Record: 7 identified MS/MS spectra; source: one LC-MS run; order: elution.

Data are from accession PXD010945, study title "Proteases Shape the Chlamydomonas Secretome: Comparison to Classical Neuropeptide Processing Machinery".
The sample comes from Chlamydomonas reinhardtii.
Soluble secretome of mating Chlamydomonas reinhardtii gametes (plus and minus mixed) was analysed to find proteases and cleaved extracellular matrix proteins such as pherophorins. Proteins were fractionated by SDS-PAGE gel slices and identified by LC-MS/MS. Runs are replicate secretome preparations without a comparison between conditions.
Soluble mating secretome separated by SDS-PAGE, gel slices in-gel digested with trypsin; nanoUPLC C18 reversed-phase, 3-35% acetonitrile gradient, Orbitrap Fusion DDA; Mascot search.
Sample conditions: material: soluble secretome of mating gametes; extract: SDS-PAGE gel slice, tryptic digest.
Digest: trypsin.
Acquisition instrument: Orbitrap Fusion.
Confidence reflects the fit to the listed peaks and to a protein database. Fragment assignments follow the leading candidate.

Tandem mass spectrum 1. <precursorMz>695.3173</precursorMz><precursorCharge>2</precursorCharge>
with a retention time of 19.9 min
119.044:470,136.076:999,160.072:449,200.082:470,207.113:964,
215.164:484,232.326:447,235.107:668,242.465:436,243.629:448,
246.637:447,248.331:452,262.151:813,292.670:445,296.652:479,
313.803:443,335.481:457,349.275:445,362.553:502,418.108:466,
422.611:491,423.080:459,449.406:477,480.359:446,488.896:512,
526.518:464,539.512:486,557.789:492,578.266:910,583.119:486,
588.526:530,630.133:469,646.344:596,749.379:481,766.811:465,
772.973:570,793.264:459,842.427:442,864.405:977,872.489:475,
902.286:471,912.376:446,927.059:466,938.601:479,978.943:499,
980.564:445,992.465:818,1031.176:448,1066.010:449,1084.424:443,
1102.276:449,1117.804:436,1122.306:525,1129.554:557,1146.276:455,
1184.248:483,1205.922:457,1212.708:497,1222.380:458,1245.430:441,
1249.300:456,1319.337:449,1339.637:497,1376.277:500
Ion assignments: 136.076 = imm(Y), 207.113 = a2, 235.107 = b2, 262.151 = y2, 578.266 = y9²⁺, 749.379 = y6, 864.405 = y7, 992.465 = y8
ID: AYYQDKTEESR
Assignment confidence: secure, 99%
Next best: none
Theoretical neutral mass: 1388.6208 Da | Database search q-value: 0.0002 | Species: Chlamydomonas reinhardtii | Stretches of unproven order: A1-Y2, K6-E9, S10-R11

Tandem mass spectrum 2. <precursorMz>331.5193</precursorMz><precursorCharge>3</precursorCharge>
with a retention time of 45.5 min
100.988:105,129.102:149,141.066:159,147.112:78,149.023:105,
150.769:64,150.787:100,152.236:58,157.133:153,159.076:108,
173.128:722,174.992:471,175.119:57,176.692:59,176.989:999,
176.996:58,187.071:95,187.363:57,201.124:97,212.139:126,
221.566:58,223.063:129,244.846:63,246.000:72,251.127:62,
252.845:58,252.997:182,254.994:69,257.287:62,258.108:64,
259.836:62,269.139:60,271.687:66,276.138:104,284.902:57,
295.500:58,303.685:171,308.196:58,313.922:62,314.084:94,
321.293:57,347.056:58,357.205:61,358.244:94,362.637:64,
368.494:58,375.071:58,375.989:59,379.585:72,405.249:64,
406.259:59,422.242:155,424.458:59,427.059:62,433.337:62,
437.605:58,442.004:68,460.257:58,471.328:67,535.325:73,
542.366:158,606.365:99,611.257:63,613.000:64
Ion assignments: 129.102 = y1-H2O, 147.112 = y1, 173.128 = a2, 201.124 = b2, 271.687 = y5-CH4SO²⁺, 303.685 = y5²⁺, 358.244 = y3-CH4SO, 422.242 = y3, 471.328 = y4-CH4SO, 535.325 = y4, 542.366 = y5-CH4SO, 606.365 = y5
ID: SLADALM[Oxidation]KK
Assignment confidence: secure, 99%
Next best: none
Theoretical neutral mass: 991.5372 Da | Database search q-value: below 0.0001 | Species: Chlamydomonas reinhardtii | Stretches of unproven order: S1-L2, A3-D4, M7-K8

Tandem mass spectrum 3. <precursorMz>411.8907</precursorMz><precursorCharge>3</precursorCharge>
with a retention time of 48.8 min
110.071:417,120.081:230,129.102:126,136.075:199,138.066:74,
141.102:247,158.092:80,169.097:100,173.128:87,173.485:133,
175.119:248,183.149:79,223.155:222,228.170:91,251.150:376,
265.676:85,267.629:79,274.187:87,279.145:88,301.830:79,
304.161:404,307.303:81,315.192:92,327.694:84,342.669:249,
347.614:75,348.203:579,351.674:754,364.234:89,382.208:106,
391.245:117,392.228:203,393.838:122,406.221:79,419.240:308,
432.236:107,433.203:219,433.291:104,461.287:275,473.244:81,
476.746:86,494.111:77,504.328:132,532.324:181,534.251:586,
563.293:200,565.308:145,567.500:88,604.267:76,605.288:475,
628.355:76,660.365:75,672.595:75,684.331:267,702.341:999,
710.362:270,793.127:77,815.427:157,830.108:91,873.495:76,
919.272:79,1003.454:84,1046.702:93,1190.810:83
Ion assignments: 110.071 = imm(H), 141.102 = a2, 158.092 = y1-NH3, 169.097 = b2, 175.119 = y1, 223.155 = int. LH-CO, 251.150 = int. LH, 267.629 = y4²⁺, 304.161 = y2, 315.192 = b6²⁺, 342.669 = y6-H2O²⁺, 348.203 = int. PLH, 351.674 = y6²⁺, 364.234 = int. LHI, 391.245 = a4, 392.228 = b8-H2O²⁺, 419.240 = b4, 433.203 = y3, 461.287 = int. PLHI, 476.746 = y8²⁺, 504.328 = a5, 532.324 = b5, 534.251 = y4, 605.288 = y5, 684.331 = y6-H2O, 702.341 = y6, 815.427 = y7
ID: APLHIPATEER
Assignment confidence: secure, 99%
Next best: none
Theoretical neutral mass: 1232.6513 Da | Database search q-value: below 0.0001 | Species: Chlamydomonas reinhardtii | Stretches of unproven order: A1-P2

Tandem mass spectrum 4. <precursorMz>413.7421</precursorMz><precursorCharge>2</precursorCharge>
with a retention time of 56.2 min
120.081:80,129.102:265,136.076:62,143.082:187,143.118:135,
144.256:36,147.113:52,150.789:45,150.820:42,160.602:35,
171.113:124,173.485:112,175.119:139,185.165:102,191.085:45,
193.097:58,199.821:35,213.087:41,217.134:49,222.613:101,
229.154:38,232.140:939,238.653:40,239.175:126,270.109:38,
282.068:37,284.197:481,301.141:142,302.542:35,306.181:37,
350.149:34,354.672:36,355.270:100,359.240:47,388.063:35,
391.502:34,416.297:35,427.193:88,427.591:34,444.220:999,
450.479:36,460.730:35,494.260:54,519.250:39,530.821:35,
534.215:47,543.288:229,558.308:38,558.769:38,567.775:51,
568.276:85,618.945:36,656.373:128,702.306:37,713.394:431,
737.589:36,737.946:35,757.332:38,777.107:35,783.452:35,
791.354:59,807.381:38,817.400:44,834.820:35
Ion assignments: 143.118 = a2, 171.113 = b2, 175.119 = y1, 213.087 = int. PD, 222.613 = y4²⁺, 232.140 = y2, 270.109 = int. PDG, 284.197 = b3, 427.193 = y4-NH3, 444.220 = y4, 543.288 = y5, 656.373 = y6, 713.394 = y7
ID: LGLVPDGR
Assignment confidence: secure, 99%
Next best: none
Theoretical neutral mass: 825.4709 Da | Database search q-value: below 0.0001 | Species: Chlamydomonas reinhardtii | Stretches of unproven order: P5-D6

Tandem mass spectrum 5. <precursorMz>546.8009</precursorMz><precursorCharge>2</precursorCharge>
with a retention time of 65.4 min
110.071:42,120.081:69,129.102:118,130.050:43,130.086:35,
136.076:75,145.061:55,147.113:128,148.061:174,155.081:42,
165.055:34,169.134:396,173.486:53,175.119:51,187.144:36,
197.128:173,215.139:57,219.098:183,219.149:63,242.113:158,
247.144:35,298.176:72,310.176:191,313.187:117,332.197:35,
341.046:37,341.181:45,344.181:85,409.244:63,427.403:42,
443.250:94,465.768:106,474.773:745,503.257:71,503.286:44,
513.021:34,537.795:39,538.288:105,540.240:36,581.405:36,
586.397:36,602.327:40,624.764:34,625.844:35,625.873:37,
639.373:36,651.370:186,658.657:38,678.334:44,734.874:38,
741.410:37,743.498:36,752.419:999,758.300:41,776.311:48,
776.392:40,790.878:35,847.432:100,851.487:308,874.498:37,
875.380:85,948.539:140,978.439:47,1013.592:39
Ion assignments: 129.102 = y1-H2O, 130.086 = y1-NH3, 136.076 = imm(Y), 145.061 = b2, 147.113 = y1, 155.081 = int. GP, 169.134 = int. PV-CO, 187.144 = int. TL-CO, 197.128 = int. PV, 215.139 = int. TL, 242.113 = b3, 298.176 = int. PVT, 310.176 = y2, 313.187 = a4, 341.181 = b4, 344.181 = int. TLE, 409.244 = y3, 443.250 = int. VTLE, 465.768 = y8-H2O²⁺, 474.773 = y8²⁺, 503.286 = y9²⁺, 537.795 = p-H2O²⁺, 538.288 = y4, 639.373 = int. PVTLEV, 651.370 = y5, 752.419 = y6, 851.487 = y7, 948.539 = y8
ID: SGPVTLEVYK
Assignment confidence: secure, 99%
Next best: none
Theoretical neutral mass: 1091.5863 Da | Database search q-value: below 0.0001 | Species: Chlamydomonas reinhardtii | Stretches of unproven order: none

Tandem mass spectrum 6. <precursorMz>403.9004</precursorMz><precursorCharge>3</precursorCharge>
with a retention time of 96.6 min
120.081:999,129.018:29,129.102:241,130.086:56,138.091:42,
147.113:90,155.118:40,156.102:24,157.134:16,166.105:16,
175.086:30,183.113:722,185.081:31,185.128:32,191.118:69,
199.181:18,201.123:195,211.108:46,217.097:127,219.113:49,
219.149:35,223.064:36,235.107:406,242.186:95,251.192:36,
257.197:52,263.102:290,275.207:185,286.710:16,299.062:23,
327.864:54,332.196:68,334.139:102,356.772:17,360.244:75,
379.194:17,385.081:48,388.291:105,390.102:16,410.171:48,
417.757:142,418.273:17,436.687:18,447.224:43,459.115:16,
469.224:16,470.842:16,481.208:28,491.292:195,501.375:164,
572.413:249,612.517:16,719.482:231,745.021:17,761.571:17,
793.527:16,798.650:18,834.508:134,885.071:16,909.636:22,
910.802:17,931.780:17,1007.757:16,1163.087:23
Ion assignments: 120.081 = imm(F), 129.102 = y1-H2O, 130.086 = y1-NH3, 147.113 = y1, 157.134 = int. AL-CO, 185.128 = int. AL, 191.118 = int. FA-CO, 201.123 = a2, 211.108 = b2-H2O, 219.113 = int. FA, 235.107 = int. FD-CO, 242.186 = int. LK, 251.192 = y4²⁺, 257.197 = y2-H2O, 263.102 = int. FD, 275.207 = y2, 286.710 = y5²⁺, 327.864 = y8³⁺, 332.196 = int. FAL, 334.139 = int. DFA, 360.244 = y6²⁺, 388.291 = y3, 410.171 = int. FDF, 417.757 = y7²⁺, 447.224 = int. DFAL, 481.208 = int. FDFA, 491.292 = y8²⁺, 501.375 = y4, 572.413 = y5, 719.482 = y6, 834.508 = y7
ID: EVFDFALLKK
Assignment confidence: secure, 99%
Next best: none
Theoretical neutral mass: 1208.6805 Da | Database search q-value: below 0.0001 | Species: Chlamydomonas reinhardtii | Stretches of unproven order: E1-V2

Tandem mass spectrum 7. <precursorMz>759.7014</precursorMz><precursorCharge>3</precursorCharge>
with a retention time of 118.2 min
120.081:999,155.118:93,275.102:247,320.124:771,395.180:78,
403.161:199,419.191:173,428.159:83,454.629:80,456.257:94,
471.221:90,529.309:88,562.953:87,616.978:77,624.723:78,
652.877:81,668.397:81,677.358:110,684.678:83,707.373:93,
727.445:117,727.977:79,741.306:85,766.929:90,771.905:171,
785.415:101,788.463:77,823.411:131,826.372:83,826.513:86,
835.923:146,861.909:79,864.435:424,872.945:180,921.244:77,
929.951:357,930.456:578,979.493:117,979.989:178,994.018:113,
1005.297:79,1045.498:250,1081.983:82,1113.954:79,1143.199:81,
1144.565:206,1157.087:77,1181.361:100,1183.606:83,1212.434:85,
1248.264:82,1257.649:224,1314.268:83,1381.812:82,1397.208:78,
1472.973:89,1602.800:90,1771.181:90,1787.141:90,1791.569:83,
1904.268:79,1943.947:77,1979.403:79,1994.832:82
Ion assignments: 120.081 = imm(F), 320.124 = b3, 419.191 = b4, 456.257 = y4, 707.373 = y13²⁺, 785.415 = y7, 835.923 = y16²⁺, 864.435 = y17²⁺, 929.951 = y18²⁺, 930.456 = y18²⁺ 13C, 979.493 = y19²⁺, 979.989 = y19²⁺ 13C, 1045.498 = y9, 1144.565 = y10, 1257.649 = y11
ID: DGFVMGEGAGVLVMESLEHATK
Assignment confidence: probable, 90%
Next best: none
Theoretical neutral mass: 2276.0817 Da | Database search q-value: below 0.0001 | Species: Chlamydomonas reinhardtii | Stretches of unproven order: D1-F3, E7-A9, G10-V11, M14-E15, S16-E18, H19-K22